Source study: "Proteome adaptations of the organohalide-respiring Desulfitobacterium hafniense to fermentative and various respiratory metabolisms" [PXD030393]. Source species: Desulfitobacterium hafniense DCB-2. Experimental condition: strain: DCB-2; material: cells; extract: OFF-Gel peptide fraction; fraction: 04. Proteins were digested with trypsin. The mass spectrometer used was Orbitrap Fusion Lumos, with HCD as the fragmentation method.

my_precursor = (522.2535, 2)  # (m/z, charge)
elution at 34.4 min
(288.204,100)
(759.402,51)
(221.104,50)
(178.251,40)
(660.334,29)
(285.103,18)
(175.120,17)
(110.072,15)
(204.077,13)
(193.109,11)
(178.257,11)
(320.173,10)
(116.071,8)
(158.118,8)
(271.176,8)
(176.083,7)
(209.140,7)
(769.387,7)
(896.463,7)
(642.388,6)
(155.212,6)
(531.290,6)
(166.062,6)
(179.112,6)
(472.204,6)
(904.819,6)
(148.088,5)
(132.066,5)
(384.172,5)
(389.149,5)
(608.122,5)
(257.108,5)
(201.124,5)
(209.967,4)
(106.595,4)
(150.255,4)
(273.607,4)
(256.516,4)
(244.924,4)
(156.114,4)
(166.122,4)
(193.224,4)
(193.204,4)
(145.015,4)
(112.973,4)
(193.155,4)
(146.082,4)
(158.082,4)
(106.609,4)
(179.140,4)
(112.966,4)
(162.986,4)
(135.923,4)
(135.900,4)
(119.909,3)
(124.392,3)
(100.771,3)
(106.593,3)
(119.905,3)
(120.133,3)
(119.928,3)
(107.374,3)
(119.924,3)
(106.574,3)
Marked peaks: y(1) +R = 175.120, y(2) +I = 288.204, y(4) +QD = 531.290, y(5) +E = 660.334, y(6) +V = 759.402, y(7) +H = 896.463, b(2) +M[Oxidation]H = 285.103, b(3) +V = 384.172, b(4) 2+ +E = 257.108, y(2)-NH3 = 271.176, b(2)-CH4SO = 221.104, b(3)-CH4SO = 320.173, internal VEQD = 472.204, imm(H) = 110.072
Top hit: M[Oxidation]HVEQDIR, very strong
PTMs: oxidation on M1
Monoisotopic mass: 1042.4866 Da
Precursor mass error: +5.6 ppm
Explained intensity: 53%
Backbone bonds with an ion: 6 of 7
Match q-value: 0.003
Protein match: IstB domain protein ATP-binding protein (Dhaf_2785, B8FX90)
Location: 255-262
Protein's organism: Desulfitobacterium hafniense
Neutral mass: 1042.492 Da
Order not fixed by the main ion series: Q5-D6